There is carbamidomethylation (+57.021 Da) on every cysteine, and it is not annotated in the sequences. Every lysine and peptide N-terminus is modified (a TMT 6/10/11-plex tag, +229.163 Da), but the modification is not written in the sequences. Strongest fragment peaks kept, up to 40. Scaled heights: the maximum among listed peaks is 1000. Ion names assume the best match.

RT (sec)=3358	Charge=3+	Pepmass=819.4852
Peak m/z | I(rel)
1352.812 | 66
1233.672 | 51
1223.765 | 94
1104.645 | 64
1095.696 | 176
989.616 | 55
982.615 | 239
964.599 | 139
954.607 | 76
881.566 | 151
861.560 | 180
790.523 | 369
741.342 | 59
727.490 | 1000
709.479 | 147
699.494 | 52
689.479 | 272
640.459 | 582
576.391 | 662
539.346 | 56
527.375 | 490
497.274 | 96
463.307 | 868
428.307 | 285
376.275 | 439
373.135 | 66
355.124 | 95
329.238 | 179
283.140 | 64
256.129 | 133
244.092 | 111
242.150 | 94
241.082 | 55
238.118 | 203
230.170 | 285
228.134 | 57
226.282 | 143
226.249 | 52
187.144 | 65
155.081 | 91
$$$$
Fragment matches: 376.275 = y1, 463.307 = y2, 576.391 = y3, 689.479 = y4, 790.523 = y5, 861.560 = y6, 989.616 = y7, 1104.645 = y8, 329.238 = b1, 428.307 = b2, 527.375 = b3, 640.459 = b4, 727.490 = b5, 881.566 = b7, 982.615 = b8, 1095.696 = b9, 1223.765 = b10, 709.479 = b5-H2O, 964.599 = b8-H2O, 699.494 = a5, 155.081 = int. PG, 238.118 = int. PGT-H2O, 242.150 = int. LQ, 244.092 = int. DQ, 256.129 = int. PGT, 355.124 = int. QED-H2O, 373.135 = int. QED, 497.274 = int. PGTLQ, 230.170 = intact tag
Call: VVVLSPGTLQEDQATLLSK
Conf.: confident, 99%
Matched intensity: 91%
Bonds covered: 17 of 18
Protein's organism: Homo sapiens
Measured neutral mass: 2455.434 Da

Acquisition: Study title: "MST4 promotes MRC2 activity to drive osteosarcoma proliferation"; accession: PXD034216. The sample was taken from Homo sapiens. Recorded for this sample: strain: SaOS-2; material: osteosarcoma cells; tmt mix: MST4 overexpression and empty vector control, three replicates each. Cleavage enzyme: trypsin. The fragmentation method was HCD, and the measurements were made on Orbitrap Fusion.